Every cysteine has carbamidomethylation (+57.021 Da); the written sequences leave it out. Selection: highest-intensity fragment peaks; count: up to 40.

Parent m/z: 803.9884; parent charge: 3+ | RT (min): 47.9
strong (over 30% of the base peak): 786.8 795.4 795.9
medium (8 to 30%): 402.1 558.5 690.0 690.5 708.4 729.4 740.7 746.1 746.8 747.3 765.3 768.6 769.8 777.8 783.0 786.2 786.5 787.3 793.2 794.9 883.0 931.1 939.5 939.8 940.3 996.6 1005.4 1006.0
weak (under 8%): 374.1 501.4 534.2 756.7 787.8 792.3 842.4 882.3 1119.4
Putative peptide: (+42.01)-MDLMNDNSNNSQDGDHQNYR (0.60)
Observed mass: 2408.943 Da
Peak labels:
882.3 → y15 2+
939.5 → y16 2+
1119.4 → y19 2+
402.1 → b3
374.1 → a3

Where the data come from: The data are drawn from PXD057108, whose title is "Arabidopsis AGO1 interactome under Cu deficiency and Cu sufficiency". Sample source (organism): Arabidopsis thaliana. Conditions of this sample: strain: Col-0; material: seedlings; time: 12 days growth; extract: Strep-Tactin affinity purification of TST-AGO1 complexes. Enzymatic digestion was performed using trypsin. Fragmentation by CID; spectra measured on Orbitrap Fusion. Fragment tolerance: 0.5 m/z.